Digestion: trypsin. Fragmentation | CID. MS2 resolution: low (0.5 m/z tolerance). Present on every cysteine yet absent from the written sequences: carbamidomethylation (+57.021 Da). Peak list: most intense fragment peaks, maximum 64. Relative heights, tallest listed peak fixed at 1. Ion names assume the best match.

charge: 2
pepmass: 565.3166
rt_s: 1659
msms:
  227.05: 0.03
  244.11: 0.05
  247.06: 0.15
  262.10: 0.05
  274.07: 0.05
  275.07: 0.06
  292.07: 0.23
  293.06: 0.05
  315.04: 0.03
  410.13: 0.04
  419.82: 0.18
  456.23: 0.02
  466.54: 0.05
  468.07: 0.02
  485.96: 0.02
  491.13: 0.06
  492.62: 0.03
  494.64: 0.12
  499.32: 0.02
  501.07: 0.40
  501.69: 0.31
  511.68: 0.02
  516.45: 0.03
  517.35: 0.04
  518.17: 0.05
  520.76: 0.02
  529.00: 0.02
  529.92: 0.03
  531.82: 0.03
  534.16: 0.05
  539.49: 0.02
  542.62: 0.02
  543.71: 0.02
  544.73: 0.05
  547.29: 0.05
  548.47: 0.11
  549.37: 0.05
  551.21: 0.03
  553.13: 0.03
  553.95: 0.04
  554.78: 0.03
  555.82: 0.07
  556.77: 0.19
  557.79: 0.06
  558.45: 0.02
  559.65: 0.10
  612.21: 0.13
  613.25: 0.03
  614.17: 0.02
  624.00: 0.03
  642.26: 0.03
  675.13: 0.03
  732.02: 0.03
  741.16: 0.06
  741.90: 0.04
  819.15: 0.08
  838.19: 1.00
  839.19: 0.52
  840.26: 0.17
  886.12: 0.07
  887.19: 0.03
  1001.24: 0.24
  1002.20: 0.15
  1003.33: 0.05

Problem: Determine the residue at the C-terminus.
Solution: Lysine [K].

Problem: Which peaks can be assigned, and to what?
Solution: 244.11 y2, 315.04 y3, 612.21 y6, 741.16 y7, 838.19 y8, 419.82 y8 2+, 1001.24 y9, 501.69 y9 2+, 292.07 b2, 518.17 b4, 886.12 b8, 410.13 y4-H2O, 274.07 b2-H2O, 613.25 y6 M+1, 839.19 y8 M+1, 887.19 b8 M+1, 1002.20 y9 M+1

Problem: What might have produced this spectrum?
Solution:
  KYPEPSLAPK [confident]

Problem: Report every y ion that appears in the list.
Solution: y2, y3, y6, y7, y8 and y9.